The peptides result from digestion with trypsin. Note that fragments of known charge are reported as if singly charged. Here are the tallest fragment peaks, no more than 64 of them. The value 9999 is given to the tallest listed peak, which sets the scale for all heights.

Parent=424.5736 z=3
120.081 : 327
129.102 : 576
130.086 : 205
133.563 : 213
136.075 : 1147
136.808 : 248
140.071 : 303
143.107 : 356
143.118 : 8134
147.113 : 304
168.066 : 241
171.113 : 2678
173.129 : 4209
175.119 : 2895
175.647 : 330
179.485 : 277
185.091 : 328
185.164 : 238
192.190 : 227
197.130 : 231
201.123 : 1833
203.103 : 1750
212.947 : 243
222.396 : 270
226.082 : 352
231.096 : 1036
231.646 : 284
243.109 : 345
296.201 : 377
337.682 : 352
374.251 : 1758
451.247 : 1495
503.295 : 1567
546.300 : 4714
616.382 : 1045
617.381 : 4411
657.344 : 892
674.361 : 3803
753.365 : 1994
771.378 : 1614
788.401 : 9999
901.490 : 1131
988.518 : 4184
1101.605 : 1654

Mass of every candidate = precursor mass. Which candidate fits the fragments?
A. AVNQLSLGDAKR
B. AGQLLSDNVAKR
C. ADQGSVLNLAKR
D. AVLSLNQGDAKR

Choice D, AVLSLNQGDAKR. Match counts for b and y ions: 5 for A, 2 for B, 2 for C and 11 for D.

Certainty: 0.99
Fragment assignments: a2 = 143.118; b2 = 171.113; LS-CO internal = 173.129; y1 = 175.119; LS internal = 201.123; NQ internal = 243.109; y6(2+) = 337.682; y3 = 374.251; y8(2+) = 451.247; y5 = 546.300; y6 = 674.361; y7-NH3 = 771.378; y7 = 788.401; y8 = 901.490; y9 = 988.518; y10 = 1101.605